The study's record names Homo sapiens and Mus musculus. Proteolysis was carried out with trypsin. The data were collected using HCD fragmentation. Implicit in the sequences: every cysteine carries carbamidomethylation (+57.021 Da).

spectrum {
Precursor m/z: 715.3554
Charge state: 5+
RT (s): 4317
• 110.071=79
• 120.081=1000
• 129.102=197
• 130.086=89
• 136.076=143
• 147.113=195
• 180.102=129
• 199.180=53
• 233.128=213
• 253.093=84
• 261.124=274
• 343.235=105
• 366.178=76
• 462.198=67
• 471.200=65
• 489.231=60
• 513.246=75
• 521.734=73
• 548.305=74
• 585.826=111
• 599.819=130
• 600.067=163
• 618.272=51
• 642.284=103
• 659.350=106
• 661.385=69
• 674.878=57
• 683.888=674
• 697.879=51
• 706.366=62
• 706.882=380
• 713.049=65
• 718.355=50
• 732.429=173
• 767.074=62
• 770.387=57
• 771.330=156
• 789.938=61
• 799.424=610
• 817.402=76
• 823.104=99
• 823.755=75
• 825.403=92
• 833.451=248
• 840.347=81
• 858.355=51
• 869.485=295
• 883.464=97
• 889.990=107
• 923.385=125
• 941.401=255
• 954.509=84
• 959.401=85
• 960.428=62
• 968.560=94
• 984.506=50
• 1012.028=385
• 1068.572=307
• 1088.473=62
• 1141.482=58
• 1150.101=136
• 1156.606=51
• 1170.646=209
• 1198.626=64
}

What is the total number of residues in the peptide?
Its length is 31 residues.

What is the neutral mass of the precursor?
Multiplying (m/z − 1.00728) by 5 gives a neutral mass of 3571.741 Da.

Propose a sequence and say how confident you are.
DHLFEESTFAPYIDELSDEQHRVSLVTAPVK, 99%

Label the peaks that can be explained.
  110.071 imm(H)
  120.081 imm(F)
  129.102 y1-H2O
  130.086 y1-NH3
  136.076 imm(Y)
  147.113 y1
  233.128 internal-PY-CO
  253.093 b2
  261.124 internal-PY
  343.235 y3
  366.178 b3
  471.200 b8-H2O++
  489.231 internal-PYID
  513.246 b4
  642.284 b5
  732.429 y13++
  767.074 y20+++
  771.330 b6
  789.938 y14++
  799.424 y21+++
  823.104 y22+++
  833.451 y15++
  840.347 b7-H2O
  858.355 b7
  889.990 y16++
  941.401 b8-H2O
  954.509 y17++
  959.401 b8
  1012.028 y18++
  1068.572 y19++
  1088.473 b9-H2O
  1150.101 y20++
  1198.626 y21++

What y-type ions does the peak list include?
y1, y3, y13, y14, y15, y16, y17, y18, y19, y20, y21 and y22.

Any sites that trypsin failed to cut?
Missed sites: 1, after R22.